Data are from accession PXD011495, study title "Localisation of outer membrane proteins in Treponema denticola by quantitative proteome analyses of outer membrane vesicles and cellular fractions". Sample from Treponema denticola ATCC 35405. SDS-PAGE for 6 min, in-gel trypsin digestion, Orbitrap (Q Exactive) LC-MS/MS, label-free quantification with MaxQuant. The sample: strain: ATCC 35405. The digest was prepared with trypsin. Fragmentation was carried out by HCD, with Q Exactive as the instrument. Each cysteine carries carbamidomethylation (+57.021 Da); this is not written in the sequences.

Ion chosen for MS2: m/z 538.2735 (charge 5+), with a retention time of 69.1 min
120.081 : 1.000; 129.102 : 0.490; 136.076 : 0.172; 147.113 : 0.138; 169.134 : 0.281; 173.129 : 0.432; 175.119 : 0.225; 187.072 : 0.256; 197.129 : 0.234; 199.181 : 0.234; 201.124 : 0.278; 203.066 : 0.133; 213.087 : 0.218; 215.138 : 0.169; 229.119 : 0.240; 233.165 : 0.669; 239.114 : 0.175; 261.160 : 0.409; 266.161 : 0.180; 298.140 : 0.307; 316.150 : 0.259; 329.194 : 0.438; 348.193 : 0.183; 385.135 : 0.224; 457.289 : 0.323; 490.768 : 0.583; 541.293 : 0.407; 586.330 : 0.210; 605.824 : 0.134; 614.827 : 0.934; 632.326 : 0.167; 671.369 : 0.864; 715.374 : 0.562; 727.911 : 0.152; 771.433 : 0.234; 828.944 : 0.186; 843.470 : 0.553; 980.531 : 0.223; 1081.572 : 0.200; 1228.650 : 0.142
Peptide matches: {"LFSPDGDGELDSIIFTHKEEKPGR": "99%"}
PTMs: none
Calculated monoisotopic mass: 2686.3239 Da
Mass error: +2.7 ppm
Matched intensity: 86%
Bonds covered: 15 of 23
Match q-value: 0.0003
Protein match: OmpA family protein (TDE_2028, Q73L37)
Location: 670-693
Peak assignments:
| m/z | ion |
|---|---|
| 120.081 | immonium F |
| 173.129 | internal SI-CO |
| 175.119 | y1 |
| 187.072 | internal GE |
| 201.124 | internal SI |
| 203.066 | internal DS |
| 213.087 | internal PD |
| 229.119 | internal LD |
| 233.165 | a2 |
| 239.114 | internal TH |
| 261.160 | b2 |
| 266.161 | internal HK |
| 298.140 | internal LDS-H2O |
| 316.150 | internal LDS |
| 329.194 | y3 |
| 348.193 | b3 |
| 385.135 | internal PDGD |
| 457.289 | y4 |
| 490.768 | y8++ |
| 541.293 | y9++ |
| 586.330 | y5 |
| 605.824 | y10-H2O++ |
| 614.827 | y10++ |
| 671.369 | y11++ |
| 715.374 | y6 |
| 727.911 | y12++ |
| 771.433 | y13++ |
| 828.944 | y14++ |
| 843.470 | y7 |
| 980.531 | y8 |
| 1081.572 | y9 |
| 1228.650 | y10 |